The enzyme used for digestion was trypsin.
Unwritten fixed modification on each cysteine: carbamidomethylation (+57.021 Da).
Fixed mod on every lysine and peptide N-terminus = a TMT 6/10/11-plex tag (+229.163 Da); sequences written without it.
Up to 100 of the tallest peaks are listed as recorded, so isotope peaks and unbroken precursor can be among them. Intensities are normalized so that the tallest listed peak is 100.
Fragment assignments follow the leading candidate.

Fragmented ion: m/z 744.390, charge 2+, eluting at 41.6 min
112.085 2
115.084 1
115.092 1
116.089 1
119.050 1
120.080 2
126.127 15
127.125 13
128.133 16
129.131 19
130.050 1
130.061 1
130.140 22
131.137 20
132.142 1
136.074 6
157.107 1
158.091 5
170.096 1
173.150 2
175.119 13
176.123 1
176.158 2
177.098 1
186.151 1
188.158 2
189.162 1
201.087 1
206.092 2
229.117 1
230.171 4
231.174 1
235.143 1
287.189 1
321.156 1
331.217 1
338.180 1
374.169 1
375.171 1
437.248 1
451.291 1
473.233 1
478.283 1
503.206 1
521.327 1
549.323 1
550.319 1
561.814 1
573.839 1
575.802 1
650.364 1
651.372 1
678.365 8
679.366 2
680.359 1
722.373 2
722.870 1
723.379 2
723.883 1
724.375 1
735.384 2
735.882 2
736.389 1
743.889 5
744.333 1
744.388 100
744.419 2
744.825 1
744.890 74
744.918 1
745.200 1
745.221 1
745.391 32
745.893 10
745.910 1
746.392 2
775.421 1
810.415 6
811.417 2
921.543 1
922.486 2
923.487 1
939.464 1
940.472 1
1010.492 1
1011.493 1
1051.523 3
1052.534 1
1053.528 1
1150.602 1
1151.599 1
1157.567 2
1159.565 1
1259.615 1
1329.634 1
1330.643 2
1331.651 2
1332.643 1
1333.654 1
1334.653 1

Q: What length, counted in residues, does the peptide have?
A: Its length is 10 residues.

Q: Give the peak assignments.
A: y1+ +R (175.12), y2+ +Y (338.18), y3+ +V (437.25), y6+ +PFE (810.42), y7+ +E (939.46), y8+ +A (1010.49), y9+ +F (1157.57), b1+ +T (331.22), b2+ +F (478.28), b3+ +A (549.32), b4+ +E (678.37), b5+ +P (775.42), b6+ +F (922.49), b7+ +E (1051.52), b8+ +V (1150.60), y1-H2O+ (157.11), y1-NH3+ (158.09), y2-NH3+ (321.16), a3+ (521.33), precursor-H2O++ (735.38), precursor-NH3++ (735.88), precursor++ (744.39), internal AE (201.09), internal EV (229.12), internal EPF (374.17), immonium R-NH3 (112.09), immonium F (120.08), immonium Y (136.07), intact tag (230.17), reporter (126.13), reporter (127.13), reporter (128.13), reporter (129.13), reporter (130.14), reporter (131.14), reporter iso1 (132.14), y1+ iso1 (176.12), intact tag iso1 (231.17), internal EPF iso1 (375.17), b4+ iso1 (679.37), precursor-NH3++ iso1 (736.39), precursor++ iso1 (744.89), y6+ iso1 (811.42), b6+ iso1 (923.49), y7+ iso1 (940.47), y8+ iso1 (1011.49), b7+ iso1 (1052.53), b8+ iso1 (1151.60)

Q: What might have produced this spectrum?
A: TFAEPFEVYR, confident

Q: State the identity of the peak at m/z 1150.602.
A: The ion observed at m/z 1150.602 is b8+. It represents the first 8 residues (TFAEPFEV), charge 1+.